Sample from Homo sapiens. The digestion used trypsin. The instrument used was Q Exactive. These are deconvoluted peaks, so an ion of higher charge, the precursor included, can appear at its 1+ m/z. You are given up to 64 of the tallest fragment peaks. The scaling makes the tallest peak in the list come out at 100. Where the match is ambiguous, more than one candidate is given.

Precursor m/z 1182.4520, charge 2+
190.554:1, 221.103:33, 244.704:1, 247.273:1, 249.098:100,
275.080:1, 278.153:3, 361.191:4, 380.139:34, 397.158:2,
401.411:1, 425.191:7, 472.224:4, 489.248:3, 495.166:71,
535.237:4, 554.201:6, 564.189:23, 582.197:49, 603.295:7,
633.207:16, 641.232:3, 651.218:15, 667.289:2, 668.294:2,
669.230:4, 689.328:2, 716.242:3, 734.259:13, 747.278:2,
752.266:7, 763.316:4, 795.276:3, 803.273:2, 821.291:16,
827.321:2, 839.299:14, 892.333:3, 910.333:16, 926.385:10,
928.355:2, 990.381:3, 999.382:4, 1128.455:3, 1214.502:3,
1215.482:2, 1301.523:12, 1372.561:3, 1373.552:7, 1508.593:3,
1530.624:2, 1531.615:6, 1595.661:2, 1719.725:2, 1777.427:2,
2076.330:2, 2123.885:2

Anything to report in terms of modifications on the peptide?
Yes, record cyclisation to pyroglutamate on the N-terminus, carbamidomethylation on C16 and oxidation on M19.

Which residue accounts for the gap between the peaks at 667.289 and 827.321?
For a gap of 160.032, the match is cysteine (C) with carbamidomethylation, with residue mass 160.031.

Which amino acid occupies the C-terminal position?
Lysine [K].

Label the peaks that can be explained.
221.103 a2, 249.098 b2, 275.080 internal C[Carbamidomethyl]N, 278.153 y2, 361.191 y3-64, 380.139 b3, 425.191 y3, 489.248 y4-64, 495.166 b4, 535.237 y4-18, 554.201 a5, 564.189 b5-18, 582.197 b5, 603.295 y5-64, 641.232 a6, 651.218 b6-18, 667.289 y5, 669.230 b6, 752.266 b7-18, 827.321 y6, 839.299 b8-18, 910.333 b9-18, 926.385 y7-64, 928.355 b9, 990.381 y7, 999.382 b10, 1301.523 y11-64, 1372.561 y12-64, 1530.624 y14-64

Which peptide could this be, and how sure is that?
[Gln->pyro-Glu]-QHMDSSTSAASSSNYC[Carbamidomethyl]NQM[Oxidation]MK
Conf.: 0.95
Also possible: [Gln->pyro-Glu]-QHMDSSTSAASSSNYC[Carbamidomethyl]NQMM[Oxidation]K (confidence 0.05)

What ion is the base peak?
The peak at m/z 249.098 comes from b2, that is, the first 2 residues (QH), charge 1+.